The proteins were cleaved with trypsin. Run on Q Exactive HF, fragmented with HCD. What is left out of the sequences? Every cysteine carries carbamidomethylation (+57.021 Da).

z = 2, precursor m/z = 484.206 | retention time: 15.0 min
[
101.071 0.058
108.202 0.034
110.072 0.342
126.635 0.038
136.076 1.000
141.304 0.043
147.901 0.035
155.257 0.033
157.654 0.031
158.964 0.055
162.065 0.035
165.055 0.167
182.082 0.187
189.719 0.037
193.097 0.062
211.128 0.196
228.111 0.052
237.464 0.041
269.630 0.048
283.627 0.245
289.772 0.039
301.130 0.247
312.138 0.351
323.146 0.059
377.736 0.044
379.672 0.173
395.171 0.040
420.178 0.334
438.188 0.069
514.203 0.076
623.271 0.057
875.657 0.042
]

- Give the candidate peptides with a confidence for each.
  HYHQGYY, very likely, 95%

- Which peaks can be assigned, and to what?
  imm Q	101.071
imm H	110.072
imm Y	136.076
y1	182.082
b4++	283.627
b2	301.130
b5++	312.138
internal HQG	323.146
b3-H2O	420.178
b3	438.188
b5	623.271

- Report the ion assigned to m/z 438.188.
  m/z 438.188 is identified as b3, representing the first 3 residues (HYH), charge 1+.

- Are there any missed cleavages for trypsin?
  Zero missed sites.

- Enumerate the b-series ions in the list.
  b2, b3, b4 and b5.

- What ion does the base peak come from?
  The ion imm Y accounts for m/z 136.076: the immonium ion of tyrosine.